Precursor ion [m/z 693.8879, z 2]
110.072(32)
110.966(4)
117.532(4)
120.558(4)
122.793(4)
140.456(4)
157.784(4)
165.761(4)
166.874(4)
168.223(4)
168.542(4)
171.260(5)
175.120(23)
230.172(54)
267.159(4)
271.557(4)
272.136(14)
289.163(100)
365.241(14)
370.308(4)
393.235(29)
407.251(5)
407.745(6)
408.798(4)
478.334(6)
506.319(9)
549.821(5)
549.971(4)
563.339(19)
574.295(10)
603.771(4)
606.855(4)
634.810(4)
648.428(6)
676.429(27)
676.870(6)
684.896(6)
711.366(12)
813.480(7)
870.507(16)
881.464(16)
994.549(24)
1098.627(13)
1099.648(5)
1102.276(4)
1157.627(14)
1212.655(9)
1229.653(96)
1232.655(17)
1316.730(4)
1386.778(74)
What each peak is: 289.163 [y2]; 1386.778 [parent]; 230.172 [cleaved tag]; 110.072 [imm H]; 393.235 [b1]; 676.429 [b4]; 994.549 [y9]; 175.120 [y1]; 563.339 [b3]; 870.507 [b6]; 881.464 [y8]; 272.136 [y2-NH3]; 365.241 [a1]; 1098.627 [b8]; 711.366 [y6]; 574.295 [y5]; 1212.655 [b9]; 506.319 [b2]; 813.480 [b5]; 478.334 [a2]; 648.428 [a4]; 684.896 [parent-H2O²⁺]; 549.821 [b8²⁺]; 407.251 [b5²⁺]
Likeliest peptide: (tmt)-YLGLHGLDNR
Match confidence: 0.99
Mods: a TMT 6/10/11-plex tag on the N-terminus
Formula: C59[13C]4H100N17[15N]O17
Precursor mass error: -0.4 ppm
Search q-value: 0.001
Protein's organism: Mus musculus
Precursor neutral mass: 1385.761 Da
Order not shown by the fragments: L7-D8

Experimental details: Sample from Mus musculus. Conditions of this sample: material: brain myelin; mixed conditions: wild type and FA2H knockout at 6, 13 and 17 months. Enzymatic digestion was performed using trypsin. The mass spectrometer was LTQ Orbitrap Velos. The peak lists were processed by MaxQuant, which moves fragments of known charge to their 1+ m/z.